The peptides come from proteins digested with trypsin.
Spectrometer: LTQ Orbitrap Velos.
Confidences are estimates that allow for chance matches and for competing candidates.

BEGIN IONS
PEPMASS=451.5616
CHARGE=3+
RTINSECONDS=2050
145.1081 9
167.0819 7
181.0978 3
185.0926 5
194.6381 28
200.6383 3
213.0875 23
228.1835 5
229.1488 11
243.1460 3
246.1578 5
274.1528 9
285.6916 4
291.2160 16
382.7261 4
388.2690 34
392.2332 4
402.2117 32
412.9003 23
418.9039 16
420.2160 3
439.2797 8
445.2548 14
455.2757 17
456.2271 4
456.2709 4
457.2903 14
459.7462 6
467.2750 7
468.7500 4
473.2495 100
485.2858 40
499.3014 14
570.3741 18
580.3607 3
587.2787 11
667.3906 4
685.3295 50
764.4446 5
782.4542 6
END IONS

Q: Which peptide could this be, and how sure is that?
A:
  [+144.1021]-EQAPDIS[+79.9663]PK[+144.1021], 99%

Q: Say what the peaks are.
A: y1 at 291.2160 | y2 at 388.2690 | y2^2+ at 194.6381 | b1 at 274.1528 | b2 at 402.2117 | b3 at 473.2495 | b5 at 685.3295 | y3-H3PO4 at 457.2903 | y3-H3PO4^2+ at 229.1488 | y4-H3PO4 at 570.3741 | y4-H3PO4^2+ at 285.6916 | y6-H3PO4 at 782.4542 | b3-NH3 at 456.2271 | a1 at 246.1578 | a3 at 445.2548 | precursor-H3PO4^3+ at 418.9039 | internal PD-CO at 185.0926 | internal PD at 213.0875 | whole tag at 145.1081